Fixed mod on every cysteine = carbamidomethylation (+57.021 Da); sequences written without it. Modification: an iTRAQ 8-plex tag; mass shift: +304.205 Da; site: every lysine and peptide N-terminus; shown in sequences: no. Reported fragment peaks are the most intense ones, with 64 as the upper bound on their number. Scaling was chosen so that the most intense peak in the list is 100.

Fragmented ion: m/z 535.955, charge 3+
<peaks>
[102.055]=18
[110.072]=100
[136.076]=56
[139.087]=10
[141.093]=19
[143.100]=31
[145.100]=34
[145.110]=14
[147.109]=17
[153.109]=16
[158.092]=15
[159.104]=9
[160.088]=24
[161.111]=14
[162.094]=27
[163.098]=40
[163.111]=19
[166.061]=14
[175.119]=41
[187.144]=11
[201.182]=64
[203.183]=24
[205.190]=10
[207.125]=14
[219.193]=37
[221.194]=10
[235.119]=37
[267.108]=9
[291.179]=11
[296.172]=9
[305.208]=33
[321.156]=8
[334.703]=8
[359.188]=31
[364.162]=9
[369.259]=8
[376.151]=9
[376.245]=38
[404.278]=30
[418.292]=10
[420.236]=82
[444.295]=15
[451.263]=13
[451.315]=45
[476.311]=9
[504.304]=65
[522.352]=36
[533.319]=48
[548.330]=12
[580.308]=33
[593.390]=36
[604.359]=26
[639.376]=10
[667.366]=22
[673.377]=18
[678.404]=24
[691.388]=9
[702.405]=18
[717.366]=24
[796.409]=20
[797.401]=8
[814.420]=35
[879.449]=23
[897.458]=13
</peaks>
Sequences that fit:
* DIASTPHELYR (prob. 99%)
Elemental formula: C64[13C]7H112N19[15N]O22
Cleavages seen: 9 of 10
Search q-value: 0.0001
Protein match: Collagen alpha-2(VI) chain (COL6A2, P12110)
Neutral mass: 1604.843 Da
Stretches of unproven order: L9-Y10
Fragment matches:
<peaks>
[102.055]=18 = E immonium
[110.072]=100 = H immonium
[136.076]=56 = Y immonium
[139.087]=10 = ?
[141.093]=19 = ?
[143.100]=31 = ?
[145.100]=34 = ?
[145.110]=14 = ?
[147.109]=17 = ?
[153.109]=16 = ?
[158.092]=15 = y1-NH3
[159.104]=9 = ?
[160.088]=24 = ?
[161.111]=14 = ?
[162.094]=27 = ?
[163.098]=40 = ?
[163.111]=19 = ?
[166.061]=14 = ?
[175.119]=41 = y1
[187.144]=11 = ?
[201.182]=64 = ?
[203.183]=24 = ?
[205.190]=10 = ?
[207.125]=14 = ?
[219.193]=37 = ?
[221.194]=10 = ?
[235.119]=37 = ?
[267.108]=9 = ?
[291.179]=11 = ?
[296.172]=9 = ?
[305.208]=33 = ?
[321.156]=8 = y2-NH3
[334.703]=8 = ?
[359.188]=31 = y5²⁺
[364.162]=9 = int(PHE)
[369.259]=8 = ?
[376.151]=9 = ?
[376.245]=38 = ?
[404.278]=30 = ?
[418.292]=10 = ?
[420.236]=82 = b1
[444.295]=15 = ?
[451.263]=13 = y3
[451.315]=45 = ?
[476.311]=9 = ?
[504.304]=65 = ?
[522.352]=36 = ?
[533.319]=48 = b2
[548.330]=12 = ?
[580.308]=33 = y4
[593.390]=36 = ?
[604.359]=26 = b3
[639.376]=10 = ?
[667.366]=22 = ?
[673.377]=18 = b4-H2O
[678.404]=24 = ?
[691.388]=9 = b4
[702.405]=18 = ?
[717.366]=24 = y5
[796.409]=20 = y6-H2O
[797.401]=8 = y6-NH3
[814.420]=35 = y6
[879.449]=23 = ?
[897.458]=13 = y7-H2O
</peaks>
Looks chimeric with: VSGPGVEPHGVLR (3+), giving 444.295 [y4]; 548.330 [b3]; 678.404 [y6]; 702.405 [b5]

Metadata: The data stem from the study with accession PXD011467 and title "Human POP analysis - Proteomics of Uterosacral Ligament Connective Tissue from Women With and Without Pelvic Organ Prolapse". This sample is of Homo sapiens origin. The digest was prepared with trypsin. The measurements were made on Q Exactive.